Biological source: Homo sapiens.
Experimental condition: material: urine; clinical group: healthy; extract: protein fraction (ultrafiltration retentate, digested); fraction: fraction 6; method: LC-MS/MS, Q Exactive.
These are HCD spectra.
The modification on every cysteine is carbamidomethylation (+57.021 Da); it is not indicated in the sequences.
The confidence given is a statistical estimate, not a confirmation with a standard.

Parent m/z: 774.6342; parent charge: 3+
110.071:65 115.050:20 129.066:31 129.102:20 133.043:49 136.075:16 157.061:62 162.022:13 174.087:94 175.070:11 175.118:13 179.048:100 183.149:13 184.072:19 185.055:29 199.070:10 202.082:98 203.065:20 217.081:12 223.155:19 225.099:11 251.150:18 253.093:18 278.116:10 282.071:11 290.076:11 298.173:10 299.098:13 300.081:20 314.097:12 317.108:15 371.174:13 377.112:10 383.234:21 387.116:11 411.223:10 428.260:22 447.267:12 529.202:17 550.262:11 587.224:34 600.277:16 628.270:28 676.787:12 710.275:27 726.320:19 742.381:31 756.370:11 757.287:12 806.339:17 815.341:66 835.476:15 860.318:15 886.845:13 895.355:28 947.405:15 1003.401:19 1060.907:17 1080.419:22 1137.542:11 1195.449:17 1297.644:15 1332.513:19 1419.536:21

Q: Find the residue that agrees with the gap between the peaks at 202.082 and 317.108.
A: A difference of 115.026 is observed; it matches aspartate (D), residue mass 115.027.

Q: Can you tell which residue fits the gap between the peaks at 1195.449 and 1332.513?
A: The separation is 137.064, consistent with histidine (H) at residue mass 137.059.

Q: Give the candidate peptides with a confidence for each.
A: NSDSECPLSHDGYCLHDGVC, 0.99

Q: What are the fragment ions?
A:
y1 179.048
y2 278.116
y5 587.224
y9 1080.419
y10 1195.449
y11 1332.513
y12 1419.536
y12^2+ 710.275
y14^2+ 815.341
y15^2+ 895.355
y17^2+ 1003.401
y18^2+ 1060.907
b2 202.082
b3 317.108
y14-18^2+ 806.339
b2-18 184.072
b2-17 185.055
b3-18 299.098
b3-17 300.081
b4-17 387.116
a2 174.087
internal-SD-28 175.070
internal-SE-18 199.070
internal-SD 203.065
internal-SE 217.081
internal-LH-28 223.155
internal-SH 225.099
internal-LH 251.150
internal-HD 253.093
internal-PLS 298.173
internal-CPL 371.174
internal-SEC 377.112
internal-PLSHD 550.262
immonium H 110.071
immonium C(cam) 133.043
immonium Y 136.075

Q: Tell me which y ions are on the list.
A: y1, y2, y5, y9, y10, y11, y12, y14, y15, y17 and y18.

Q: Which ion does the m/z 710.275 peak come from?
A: At m/z 710.275: y12^2+, corresponding to the last 12 residues (SHDGYCLHDGVC), charge 2+.

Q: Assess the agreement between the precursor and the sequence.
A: The expected m/z is 774.6334, making the error +1.0 ppm.

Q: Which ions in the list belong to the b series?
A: b2 and b3.